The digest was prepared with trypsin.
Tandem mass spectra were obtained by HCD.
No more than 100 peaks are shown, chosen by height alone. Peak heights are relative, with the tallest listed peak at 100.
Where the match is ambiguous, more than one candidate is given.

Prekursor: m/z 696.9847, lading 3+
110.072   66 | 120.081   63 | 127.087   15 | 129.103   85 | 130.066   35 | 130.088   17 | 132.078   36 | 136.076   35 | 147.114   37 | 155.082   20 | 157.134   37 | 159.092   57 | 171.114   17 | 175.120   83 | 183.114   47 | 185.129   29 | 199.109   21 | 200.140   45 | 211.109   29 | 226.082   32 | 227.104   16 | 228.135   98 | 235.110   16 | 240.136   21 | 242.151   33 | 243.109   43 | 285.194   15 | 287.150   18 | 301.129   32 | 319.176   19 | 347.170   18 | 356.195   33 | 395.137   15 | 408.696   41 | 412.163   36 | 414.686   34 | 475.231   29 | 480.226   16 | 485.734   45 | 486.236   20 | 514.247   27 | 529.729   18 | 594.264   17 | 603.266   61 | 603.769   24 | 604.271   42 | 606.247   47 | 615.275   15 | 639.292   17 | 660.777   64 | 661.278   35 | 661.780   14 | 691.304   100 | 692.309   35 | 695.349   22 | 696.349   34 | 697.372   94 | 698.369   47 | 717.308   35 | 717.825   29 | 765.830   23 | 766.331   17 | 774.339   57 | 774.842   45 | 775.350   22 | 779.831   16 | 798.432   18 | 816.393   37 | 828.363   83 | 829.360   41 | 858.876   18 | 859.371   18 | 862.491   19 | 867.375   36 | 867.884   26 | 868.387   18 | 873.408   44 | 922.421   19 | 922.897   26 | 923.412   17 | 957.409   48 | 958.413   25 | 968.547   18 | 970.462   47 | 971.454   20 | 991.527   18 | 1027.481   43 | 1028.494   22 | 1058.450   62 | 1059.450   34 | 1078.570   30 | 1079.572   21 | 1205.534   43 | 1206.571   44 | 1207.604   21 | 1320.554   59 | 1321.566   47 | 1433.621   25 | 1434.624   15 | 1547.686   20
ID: INQWNLDFTEHSEQGDR
Conf.: 99%
Chemical formula: C89H129N27O32; Calculated mass: 2087.9297 Da; Measured neutral mass: 2087.932 Da; Stretches of unproven order: I1-N2, S12-E13, G15-D16
Assigned peaks: y6 = 691.304; b2 = 228.135; y7 = 828.363; y1 = 175.120; immonium H = 110.072; y11++ = 660.777; immonium F = 120.081; y9 = 1058.450; y10++ = 603.266; y11 = 1320.554; immonium W = 159.092; y13++ = 774.339; y8 = 957.409; y11 isotope = 1321.566; a2 = 200.140; y13++ isotope = 774.842; y10 = 1205.534; NQ internal = 243.109; y7 isotope = 829.360; y14++ = 867.375; y11++ isotope = 661.278; y6 isotope = 692.309; y12++ = 717.308; y9 isotope = 1059.450; y7++ = 414.686; b3 = 356.195; WN internal = 301.129; y4 = 475.231; b2-NH3 = 211.109; y15-NH3++ = 922.897; y14++ isotope = 867.884; y8 isotope = 958.413; y12 = 1433.621; y10++ isotope = 603.769; y13-NH3++ = 765.830; y13++ 2nd isotope = 775.350; y13 = 1547.686; y15-H2O++ = 922.421; y3 = 347.170; y14-NH3++ = 858.876; y14-NH3++ isotope = 859.371; y9++ = 529.729; y14++ 2nd isotope = 868.387; b5-NH3 = 639.292; y10-H2O++ = 594.264; y13-NH3++ isotope = 766.331; y12 isotope = 1434.624; y11++ 2nd isotope = 661.780